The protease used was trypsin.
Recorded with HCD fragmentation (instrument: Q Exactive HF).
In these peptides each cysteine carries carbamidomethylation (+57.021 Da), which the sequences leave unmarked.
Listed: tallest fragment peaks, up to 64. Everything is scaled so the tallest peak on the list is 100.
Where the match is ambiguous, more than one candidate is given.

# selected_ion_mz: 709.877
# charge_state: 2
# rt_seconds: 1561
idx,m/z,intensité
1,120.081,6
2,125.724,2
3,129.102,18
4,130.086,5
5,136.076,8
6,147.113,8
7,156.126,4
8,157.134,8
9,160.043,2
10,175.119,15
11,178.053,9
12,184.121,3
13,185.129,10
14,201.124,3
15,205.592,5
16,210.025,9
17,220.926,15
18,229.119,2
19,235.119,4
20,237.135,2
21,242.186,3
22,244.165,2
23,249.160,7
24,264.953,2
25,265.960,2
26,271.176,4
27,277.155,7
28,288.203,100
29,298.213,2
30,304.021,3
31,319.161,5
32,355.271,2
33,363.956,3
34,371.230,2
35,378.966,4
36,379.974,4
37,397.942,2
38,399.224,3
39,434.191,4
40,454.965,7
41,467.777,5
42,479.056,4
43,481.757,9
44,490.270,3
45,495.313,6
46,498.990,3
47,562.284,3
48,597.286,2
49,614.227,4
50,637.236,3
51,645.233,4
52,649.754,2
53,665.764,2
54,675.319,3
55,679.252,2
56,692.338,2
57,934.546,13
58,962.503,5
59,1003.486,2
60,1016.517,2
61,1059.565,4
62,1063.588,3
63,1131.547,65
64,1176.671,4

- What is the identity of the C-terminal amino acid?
  That is arginine (R).

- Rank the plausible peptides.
  LYYPPRPEDLR - 95%

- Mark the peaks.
  y2 288.203, b9 1131.547, y1 175.119, y8-17^2+ 481.757, immonium Y 136.076, a2 249.160, b2 277.155, y8-17 962.503, y2-17 271.176, internal DL-28 201.124, y8^2+ 490.270, internal PPRPED 692.338, internal DL 229.119, b8 1016.517